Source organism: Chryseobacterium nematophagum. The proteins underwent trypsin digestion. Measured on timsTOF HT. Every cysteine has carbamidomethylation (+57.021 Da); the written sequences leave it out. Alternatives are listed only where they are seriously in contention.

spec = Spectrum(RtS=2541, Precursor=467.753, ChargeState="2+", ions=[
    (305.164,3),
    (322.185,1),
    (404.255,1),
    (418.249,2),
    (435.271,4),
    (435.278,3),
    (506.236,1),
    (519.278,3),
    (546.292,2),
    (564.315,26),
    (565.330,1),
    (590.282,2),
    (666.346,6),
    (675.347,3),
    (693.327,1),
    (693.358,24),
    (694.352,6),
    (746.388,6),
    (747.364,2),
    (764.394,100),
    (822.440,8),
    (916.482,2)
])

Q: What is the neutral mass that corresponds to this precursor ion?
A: 933.491 Da = 2 × (m/z − 1.00728).

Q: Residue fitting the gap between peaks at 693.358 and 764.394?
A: The observed gap, 71.036, agrees with the residue mass of alanine (A), 71.037.

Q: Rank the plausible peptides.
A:
#1 GIAEELFR: firm

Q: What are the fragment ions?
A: 322.185 y2, 435.271 y3, 564.315 y4, 693.358 y5, 764.394 y6, 305.164 y2-NH3, 418.249 y3-NH3, 675.347 y5-H2O, 746.388 y6-H2O, 747.364 y6-NH3

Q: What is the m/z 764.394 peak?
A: The ion observed at m/z 764.394 is y6. It represents the last 6 residues (AEELFR), charge 1+.

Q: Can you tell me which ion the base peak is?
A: m/z 764.394 is identified as y6, representing the last 6 residues (AEELFR), charge 1+.

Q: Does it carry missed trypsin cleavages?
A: Count: 0.

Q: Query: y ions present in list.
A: y2, y3, y4, y5 and y6.